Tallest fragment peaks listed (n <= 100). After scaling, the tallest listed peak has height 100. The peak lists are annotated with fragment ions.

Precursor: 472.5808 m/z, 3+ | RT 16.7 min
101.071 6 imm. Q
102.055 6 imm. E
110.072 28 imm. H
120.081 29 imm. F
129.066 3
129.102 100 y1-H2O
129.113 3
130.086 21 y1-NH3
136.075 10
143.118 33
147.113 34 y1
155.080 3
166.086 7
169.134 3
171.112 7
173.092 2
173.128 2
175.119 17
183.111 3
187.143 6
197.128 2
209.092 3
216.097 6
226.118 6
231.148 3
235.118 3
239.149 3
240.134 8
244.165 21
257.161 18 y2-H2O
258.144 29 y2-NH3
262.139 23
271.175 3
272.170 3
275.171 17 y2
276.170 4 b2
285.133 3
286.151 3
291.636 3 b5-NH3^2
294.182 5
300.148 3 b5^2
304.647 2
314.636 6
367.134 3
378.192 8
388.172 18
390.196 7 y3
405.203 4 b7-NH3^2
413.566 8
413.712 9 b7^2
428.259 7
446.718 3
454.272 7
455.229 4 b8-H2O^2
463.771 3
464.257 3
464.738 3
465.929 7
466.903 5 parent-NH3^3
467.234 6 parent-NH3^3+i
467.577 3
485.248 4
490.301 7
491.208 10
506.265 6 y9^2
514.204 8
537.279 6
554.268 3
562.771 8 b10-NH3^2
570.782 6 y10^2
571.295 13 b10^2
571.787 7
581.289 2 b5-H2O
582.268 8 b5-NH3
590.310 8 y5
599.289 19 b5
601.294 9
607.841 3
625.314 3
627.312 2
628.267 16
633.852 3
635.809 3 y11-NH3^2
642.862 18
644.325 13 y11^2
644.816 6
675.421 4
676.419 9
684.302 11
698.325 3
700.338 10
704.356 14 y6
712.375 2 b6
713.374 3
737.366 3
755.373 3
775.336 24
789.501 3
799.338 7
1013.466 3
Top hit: KFEGHINTVDQK
How sure: 0.99
Lower-ranked matches: none close
Mods: none | Molecular formula: C62H98N18O20 | Explained intensity: 49% | Cleavages seen: 9 of 11 | Measured neutral mass: 1414.721 Da | Residues whose order the peaks leave open: G4-H5, T8-V9

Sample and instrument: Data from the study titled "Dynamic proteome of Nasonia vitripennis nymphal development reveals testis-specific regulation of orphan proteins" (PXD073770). The sample was sourced from Nasonia vitripennis. Digested with trypsin. Measured on Q Exactive HF.